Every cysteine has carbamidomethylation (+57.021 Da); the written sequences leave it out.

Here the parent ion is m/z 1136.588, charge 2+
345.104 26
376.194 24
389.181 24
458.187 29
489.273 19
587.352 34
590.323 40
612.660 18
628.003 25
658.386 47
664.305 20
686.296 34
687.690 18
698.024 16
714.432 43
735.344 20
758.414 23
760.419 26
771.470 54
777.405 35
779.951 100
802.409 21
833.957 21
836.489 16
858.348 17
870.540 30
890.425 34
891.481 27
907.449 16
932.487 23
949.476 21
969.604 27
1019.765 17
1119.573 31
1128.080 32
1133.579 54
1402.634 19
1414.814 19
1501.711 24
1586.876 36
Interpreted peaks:
587.352,y5+
658.386,y6+
771.470,y7+
870.540,y8+
969.604,y9+
1414.814,y14+
1586.876,y16+
458.187,b4+
686.296,b6+
858.348,b8+
1402.634,b14+
1501.711,b15+
1128.080,prec-NH3++
Match: VQDDEVGDGTTSVVVLAGELLR
How sure: 90%
Modified residues: none
Calculated mass: 2271.1594 Da
Share of listed intensity explained: 35%
Cleavages seen: 8 of 21
Source protein: T-complex protein 1 subunit beta (CCT2, Q940P8)
Position in protein: 85-106
Measured neutral mass: 2271.161 Da

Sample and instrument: Taxonomy: Arabidopsis thaliana. Experimental condition: extract: IgG bead affinity purification, in-gel tryptic digest. The proteins underwent trypsin digestion. Data acquired on maXis.